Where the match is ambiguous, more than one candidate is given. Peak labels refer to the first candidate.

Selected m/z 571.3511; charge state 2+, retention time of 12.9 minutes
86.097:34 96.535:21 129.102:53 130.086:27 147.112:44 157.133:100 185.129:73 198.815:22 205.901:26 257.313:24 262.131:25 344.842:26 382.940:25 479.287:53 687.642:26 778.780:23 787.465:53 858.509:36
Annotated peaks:
y1	147.112
y7	787.465
y8	858.509
y9(2+)	479.287
b2	185.129
y1-H2O	129.102
y1-NH3	130.086
a2	157.133
imm(L/I)	86.097
ID: AIVAGKEQVVK
Estimated probability: 90%
Close rivals: n/a
PTMs: none
Intensity explained: 68%
Bonds covered: 4 of 10
From protein: Cupin type-2 domain-containing protein (ASPBRDRAFT_40727, A0A1L9UN04)
Species: Aspergillus brasiliensis
Neutral mass: 1140.688 Da
Order not shown by the fragments: A1-I2, G5-V10

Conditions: The biological source of the sample is Aspergillus brasiliensis CBS 101740. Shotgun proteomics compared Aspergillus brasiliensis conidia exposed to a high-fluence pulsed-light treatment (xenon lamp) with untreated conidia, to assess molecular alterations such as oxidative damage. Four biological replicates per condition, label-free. Sample conditions: strain: CBS 101740; material: conidia; treatment: pulsed light; dose: 1.24 J/cm2. Proteins were digested with trypsin. Tandem mass spectra were obtained on Q Exactive HF.